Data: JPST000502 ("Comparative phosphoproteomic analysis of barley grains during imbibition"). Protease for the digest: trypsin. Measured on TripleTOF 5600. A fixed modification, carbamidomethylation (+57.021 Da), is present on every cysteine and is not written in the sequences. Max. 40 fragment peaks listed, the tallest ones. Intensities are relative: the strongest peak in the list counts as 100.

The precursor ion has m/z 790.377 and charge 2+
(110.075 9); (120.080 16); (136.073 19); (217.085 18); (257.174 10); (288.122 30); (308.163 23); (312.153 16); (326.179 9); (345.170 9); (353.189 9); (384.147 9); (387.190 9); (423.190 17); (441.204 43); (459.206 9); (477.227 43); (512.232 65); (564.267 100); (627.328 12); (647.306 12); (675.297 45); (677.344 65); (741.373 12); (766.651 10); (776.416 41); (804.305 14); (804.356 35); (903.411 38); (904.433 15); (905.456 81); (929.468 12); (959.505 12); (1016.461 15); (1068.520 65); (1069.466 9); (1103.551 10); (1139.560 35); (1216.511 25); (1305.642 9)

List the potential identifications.
(-17.03)-QISEAYEVLSDSQK (prob. 0.99)

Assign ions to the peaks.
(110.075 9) none; (120.080 16) none; (136.073 19) immonium Y; (217.085 18) none; (257.174 10) none; (288.122 30) none; (308.163 23) none; (312.153 16) b3+; (326.179 9) none; (345.170 9) y3-NH3+; (353.189 9) none; (384.147 9) none; (387.190 9) none; (423.190 17) b4-H2O+; (441.204 43) b4+; (459.206 9) none; (477.227 43) y4+; (512.232 65) b5+; (564.267 100) y5+; (627.328 12) none; (647.306 12) a6+; (675.297 45) b6+; (677.344 65) y6+; (741.373 12) none; (766.651 10) none; (776.416 41) y7+; (804.305 14) none; (804.356 35) b7+; (903.411 38) b8+; (904.433 15) none; (905.456 81) y8+; (929.468 12) none; (959.505 12) none; (1016.461 15) none; (1068.520 65) y9+; (1069.466 9) none; (1103.551 10) none; (1139.560 35) y10+; (1216.511 25) none; (1305.642 9) none

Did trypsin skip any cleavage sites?
It has none.

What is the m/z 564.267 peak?
The ion at m/z 564.267 is y5+, corresponding to the last 5 residues (SDSQK), charge 1+.

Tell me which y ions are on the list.
y4, y5, y6, y7, y8, y9 and y10.

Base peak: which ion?
m/z 564.267 represents y5+, namely the last 5 residues (SDSQK), charge 1+.